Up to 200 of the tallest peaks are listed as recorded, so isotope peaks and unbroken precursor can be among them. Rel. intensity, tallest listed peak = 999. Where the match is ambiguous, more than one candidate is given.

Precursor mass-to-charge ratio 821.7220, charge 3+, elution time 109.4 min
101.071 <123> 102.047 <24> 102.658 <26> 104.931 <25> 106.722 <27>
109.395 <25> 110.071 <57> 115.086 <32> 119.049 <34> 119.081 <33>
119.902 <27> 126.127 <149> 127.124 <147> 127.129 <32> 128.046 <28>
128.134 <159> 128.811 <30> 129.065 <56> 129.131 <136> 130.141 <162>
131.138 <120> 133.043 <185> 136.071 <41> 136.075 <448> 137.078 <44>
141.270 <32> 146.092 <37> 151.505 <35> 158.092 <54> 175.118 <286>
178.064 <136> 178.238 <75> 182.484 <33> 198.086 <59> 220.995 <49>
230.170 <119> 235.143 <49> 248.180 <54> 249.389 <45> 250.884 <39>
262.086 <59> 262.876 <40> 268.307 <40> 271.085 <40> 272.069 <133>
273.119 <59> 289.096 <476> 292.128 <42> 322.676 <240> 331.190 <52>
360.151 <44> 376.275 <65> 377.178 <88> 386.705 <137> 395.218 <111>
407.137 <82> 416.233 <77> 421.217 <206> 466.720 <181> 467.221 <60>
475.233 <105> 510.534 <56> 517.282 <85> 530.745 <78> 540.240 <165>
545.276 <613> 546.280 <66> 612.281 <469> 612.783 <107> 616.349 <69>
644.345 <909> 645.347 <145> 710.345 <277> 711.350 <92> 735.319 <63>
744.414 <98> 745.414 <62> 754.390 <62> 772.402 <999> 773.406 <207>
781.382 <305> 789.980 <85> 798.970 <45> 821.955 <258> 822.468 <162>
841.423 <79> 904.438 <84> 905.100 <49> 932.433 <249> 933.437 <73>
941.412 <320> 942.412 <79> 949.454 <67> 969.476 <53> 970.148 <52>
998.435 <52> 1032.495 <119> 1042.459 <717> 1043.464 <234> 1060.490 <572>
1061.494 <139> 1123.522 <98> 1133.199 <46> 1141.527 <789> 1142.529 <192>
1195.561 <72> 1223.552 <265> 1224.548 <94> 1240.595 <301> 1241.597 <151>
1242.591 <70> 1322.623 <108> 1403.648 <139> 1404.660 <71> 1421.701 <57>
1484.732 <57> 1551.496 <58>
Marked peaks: y1 at 175.12; y3 at 377.18; y4 at 540.24; y6 at 710.35; y7 at 781.38; y8 at 941.41; y9 at 1042.46; y10 at 1141.53; y11 at 1240.60; y12 at 1403.65; b2 at 416.23; b3 at 545.28; b4 at 644.35; b5 at 772.40; b6 at 932.43; b7 at 1060.49; b8 at 1223.55; b9 at 1322.62; b10 at 1421.70; y1-NH3 at 158.09; y2-NH3 at 273.12; y3-NH3 at 360.15; y10-H2O at 1123.52; b5-H2O at 754.39; a3 at 517.28; a4 at 616.35; a6 at 904.44; a7 at 1032.50; a8 at 1195.56; internal AG at 129.07; internal TC[+57.0215] at 262.09; internal QC[+57.0215] at 289.10; internal QY at 292.13; Q immonium at 101.07; C(cam) immonium at 133.04; Y immonium at 136.08; intact tag at 230.17; tag reporter at 126.13; tag reporter at 127.12; tag reporter at 127.13; tag reporter at 128.13; tag reporter at 129.13; tag reporter at 130.14; tag reporter at 131.14; Y immonium isotope at 137.08; b3 isotope at 546.28; b4 isotope at 645.35; y6 isotope at 711.35; b5 isotope at 773.41; b6 isotope at 933.44; y8 isotope at 942.41; y9 isotope at 1043.46; b7 isotope at 1061.49; y10 isotope at 1142.53; b8 isotope at 1224.55; y11 isotope at 1241.60; y11 2nd isotope at 1242.59; y12 isotope at 1404.66
Ranking:
1) [+229.1629]-GEEVQC[+57.0215]QYVVTC[+57.0215]AGLYSDR - very high
Modified residues: a TMT 6/10/11-plex tag on the N-terminus, carbamidomethylation on C6 and carbamidomethylation on C12
Calculated monoisotopic mass: 2462.1409 Da
Precursor error: +1.3 ppm
Bond coverage: 15 of 18
Protein match: L-2-hydroxyglutarate dehydrogenase, mitochondrial (L2HGDH, A0ABI7WK43)
Location: 253-271
Protein's organism: Felis catus
Precursor neutral mass: 2462.144 Da

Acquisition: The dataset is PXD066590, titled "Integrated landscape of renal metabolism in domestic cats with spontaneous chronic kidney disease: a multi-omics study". Species: Felis catus. The peptides come from proteins digested with trypsin. Data acquired on Orbitrap Fusion Lumos.